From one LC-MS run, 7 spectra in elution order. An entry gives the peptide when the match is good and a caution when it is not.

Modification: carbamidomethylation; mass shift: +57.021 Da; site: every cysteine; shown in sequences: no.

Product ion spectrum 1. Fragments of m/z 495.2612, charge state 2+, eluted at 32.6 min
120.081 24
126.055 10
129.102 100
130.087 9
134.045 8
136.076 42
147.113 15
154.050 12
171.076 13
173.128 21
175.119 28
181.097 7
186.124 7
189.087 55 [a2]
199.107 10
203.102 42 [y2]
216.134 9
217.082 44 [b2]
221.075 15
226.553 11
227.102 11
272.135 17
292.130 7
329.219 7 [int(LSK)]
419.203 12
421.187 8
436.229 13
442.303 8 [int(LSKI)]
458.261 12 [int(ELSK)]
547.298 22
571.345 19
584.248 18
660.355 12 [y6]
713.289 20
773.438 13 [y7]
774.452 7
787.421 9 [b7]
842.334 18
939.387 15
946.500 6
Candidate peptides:
- SELSKIEPS - 50%

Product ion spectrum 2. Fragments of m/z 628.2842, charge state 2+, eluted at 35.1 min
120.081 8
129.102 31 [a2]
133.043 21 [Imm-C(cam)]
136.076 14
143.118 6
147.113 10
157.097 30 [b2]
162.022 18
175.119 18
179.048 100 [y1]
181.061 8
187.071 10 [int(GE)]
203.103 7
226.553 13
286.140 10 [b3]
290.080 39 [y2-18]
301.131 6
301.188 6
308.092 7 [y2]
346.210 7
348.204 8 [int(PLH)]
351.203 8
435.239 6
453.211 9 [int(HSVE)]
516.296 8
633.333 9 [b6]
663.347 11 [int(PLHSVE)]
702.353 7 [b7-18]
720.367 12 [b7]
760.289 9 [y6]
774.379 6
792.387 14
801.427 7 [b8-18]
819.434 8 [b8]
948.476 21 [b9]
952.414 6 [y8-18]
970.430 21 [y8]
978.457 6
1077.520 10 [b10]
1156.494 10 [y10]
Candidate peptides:
- VGEPLHSVEEC - 99%
Molecular formula: C52H82N14O20S | Matched intensity: 70% | Order taken from the database: P4-L5

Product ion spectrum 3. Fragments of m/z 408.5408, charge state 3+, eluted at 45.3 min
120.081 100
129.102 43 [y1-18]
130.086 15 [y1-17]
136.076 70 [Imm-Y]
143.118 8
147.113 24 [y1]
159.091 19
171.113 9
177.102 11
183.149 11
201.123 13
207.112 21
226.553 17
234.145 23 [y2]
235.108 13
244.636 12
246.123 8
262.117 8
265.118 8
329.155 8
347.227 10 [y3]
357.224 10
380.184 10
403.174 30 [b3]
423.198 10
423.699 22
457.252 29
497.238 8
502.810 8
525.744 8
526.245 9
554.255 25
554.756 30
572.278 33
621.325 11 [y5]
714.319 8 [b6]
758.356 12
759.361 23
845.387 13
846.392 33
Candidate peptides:
- MRDISE(-18.01)YLSK - 45%
- MRDIS(-18.01)EYLSK - 40%
Localization is not certain.

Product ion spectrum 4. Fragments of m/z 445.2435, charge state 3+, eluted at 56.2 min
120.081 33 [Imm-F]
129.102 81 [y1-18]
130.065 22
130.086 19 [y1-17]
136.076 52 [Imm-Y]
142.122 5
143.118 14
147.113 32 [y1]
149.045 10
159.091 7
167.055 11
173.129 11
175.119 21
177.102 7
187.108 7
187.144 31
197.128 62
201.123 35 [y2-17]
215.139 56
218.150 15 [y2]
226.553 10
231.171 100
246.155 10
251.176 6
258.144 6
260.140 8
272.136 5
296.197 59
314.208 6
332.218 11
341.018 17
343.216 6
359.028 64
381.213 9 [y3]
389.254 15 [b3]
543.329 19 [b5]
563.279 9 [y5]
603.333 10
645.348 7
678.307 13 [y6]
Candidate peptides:
- KLFPGLDE(-18.01)AYAK - 50%
- KLFPGLD(-18.01)EAYAK - 40%
Localization is not certain.

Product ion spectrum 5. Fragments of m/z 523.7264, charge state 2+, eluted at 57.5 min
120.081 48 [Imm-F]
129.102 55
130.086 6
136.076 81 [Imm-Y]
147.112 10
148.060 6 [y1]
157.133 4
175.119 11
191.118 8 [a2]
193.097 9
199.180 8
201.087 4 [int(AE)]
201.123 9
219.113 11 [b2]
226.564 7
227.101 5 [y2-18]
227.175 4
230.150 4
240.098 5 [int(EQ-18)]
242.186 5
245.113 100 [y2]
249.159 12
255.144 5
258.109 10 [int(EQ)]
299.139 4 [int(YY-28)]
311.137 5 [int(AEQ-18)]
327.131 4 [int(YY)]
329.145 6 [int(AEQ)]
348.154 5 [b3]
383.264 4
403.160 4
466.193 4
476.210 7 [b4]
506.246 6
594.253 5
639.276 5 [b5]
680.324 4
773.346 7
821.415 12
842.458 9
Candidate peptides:
- FAEQYYPE - 99%
Molecular formula: C50H63N9O16 | Matched intensity: 61% | Order taken from the database: F1-A2

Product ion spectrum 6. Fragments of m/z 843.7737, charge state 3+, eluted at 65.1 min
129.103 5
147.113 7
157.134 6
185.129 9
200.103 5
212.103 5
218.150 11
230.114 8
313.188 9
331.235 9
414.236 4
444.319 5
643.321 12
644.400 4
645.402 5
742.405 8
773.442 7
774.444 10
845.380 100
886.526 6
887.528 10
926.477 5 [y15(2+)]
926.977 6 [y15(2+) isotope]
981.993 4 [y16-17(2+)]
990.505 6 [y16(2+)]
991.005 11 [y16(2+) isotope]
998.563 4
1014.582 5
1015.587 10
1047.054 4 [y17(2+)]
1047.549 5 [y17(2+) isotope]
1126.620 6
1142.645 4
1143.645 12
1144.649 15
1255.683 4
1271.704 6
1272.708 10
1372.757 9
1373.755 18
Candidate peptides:
- ISSFIQQNYKVEGELRTEVMR at M+2 - 60%

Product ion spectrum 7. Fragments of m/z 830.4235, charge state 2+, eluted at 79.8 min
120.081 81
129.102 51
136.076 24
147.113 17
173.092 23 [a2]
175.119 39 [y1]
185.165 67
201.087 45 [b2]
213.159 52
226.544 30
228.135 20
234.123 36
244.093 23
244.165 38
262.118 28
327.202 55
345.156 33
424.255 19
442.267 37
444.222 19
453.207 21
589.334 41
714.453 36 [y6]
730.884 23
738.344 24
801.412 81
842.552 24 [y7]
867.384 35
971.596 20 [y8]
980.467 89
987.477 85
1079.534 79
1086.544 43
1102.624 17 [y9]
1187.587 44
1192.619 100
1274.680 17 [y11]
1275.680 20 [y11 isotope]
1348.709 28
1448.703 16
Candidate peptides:
- AEANGDMEKAIEILR - 90%
Molecular formula: C69H118N20O25S | Matched intensity: 15% | Order taken from the database: A1-E2, A3-N4, G5-D6, A10-L14

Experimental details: The sample analysed here came from Fervidobacterium pennivorans DSM 9078. Conditions of this sample: strain: DSM 9078; genome: CP003260. For digestion, trypsin was used. Instrument: Orbitrap Exploris 480.